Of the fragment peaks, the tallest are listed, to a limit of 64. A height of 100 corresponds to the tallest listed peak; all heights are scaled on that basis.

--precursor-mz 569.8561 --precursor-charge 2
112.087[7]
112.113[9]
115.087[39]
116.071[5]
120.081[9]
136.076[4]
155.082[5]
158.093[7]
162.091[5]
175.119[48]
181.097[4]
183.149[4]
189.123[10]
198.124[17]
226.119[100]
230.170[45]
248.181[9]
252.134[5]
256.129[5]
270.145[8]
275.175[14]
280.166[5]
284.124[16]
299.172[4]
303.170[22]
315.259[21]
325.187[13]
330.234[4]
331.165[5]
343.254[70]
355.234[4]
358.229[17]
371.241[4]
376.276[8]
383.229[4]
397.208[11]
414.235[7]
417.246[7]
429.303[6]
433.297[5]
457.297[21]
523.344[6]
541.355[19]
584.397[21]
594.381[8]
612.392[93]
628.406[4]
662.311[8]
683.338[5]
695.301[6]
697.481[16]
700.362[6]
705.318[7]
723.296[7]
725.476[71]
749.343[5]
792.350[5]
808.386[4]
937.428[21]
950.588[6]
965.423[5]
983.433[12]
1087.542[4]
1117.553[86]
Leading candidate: (+229.16)-LPTALPQVA [99%]
Modifications: a TMT 6/10/11-plex tag on the N-terminus
Chemical formula: C50[13C]4H92N11[15N]O14
Calculated mass: 1137.6960 Da
Mass error: +1.4 ppm
Explained intensity: 42%
Bonds covered: 5 of 8
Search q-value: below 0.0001
Precursor neutral mass: 1137.698 Da
Assignments: 189.123: y2, 230.170: whole tag, 252.134: int(PTA-H2O), 270.145: int(PTA), 299.172: y3-H2O, 315.259: a1, 325.187: int(PQV), 343.254: b1, 383.229: int(PTAL), 397.208: y4-NH3, 414.235: y4, 523.344: b3-H2O, 541.355: b3, 584.397: a4, 594.381: b4-H2O, 612.392: b4, 697.481: a5, 725.476: b5, 950.588: b7

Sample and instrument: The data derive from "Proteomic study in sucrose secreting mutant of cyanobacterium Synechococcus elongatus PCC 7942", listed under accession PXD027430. Sample species: Synechococcus elongatus PCC 7942 = FACHB-805. The sample: strain: PCC 7942. The digest was prepared with trypsin. Source instrument: Q Exactive HF.